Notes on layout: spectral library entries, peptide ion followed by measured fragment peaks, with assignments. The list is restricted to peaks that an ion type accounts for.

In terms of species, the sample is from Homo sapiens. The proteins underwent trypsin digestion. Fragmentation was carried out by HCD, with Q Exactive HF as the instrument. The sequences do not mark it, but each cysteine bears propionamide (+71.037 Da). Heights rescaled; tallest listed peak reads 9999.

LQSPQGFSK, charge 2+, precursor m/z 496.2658
70.0660 2759 immonium P, 84.0450 721 immonium Q-17, 84.0814 1964 immonium K-17,
86.0971 9999 immonium L/I, 101.0715 798 immonium Q, 120.0809 377 immonium F,
129.1027 2325 y1-18, 130.0864 707 y1-17, 147.1128 1507 y1,
157.0968 301 internal SP-28, 185.0926 374 internal SP, 216.0981 363 internal QS,
225.1235 1409 b2-17, 226.1208 398 internal PQ, 234.1458 696 y2,
242.1505 2512 b2, 329.1813 494 b3, 332.1765 481 y6^2+,
366.6888 318 y7-18^2+, 370.1736 289 internal SPQG, 381.2125 420 y3,
430.7147 532 y8-18^2+, 438.2344 1149 y4, 517.2415 402 internal PQGFS,
549.2713 317 y5-17, 566.2913 322 y5, 663.3478 2436 y6,
732.3655 583 y7-18, 733.3589 408 y7-17, 750.3794 4567 y7,
861.4156 866 y8-17
Certainty: near certain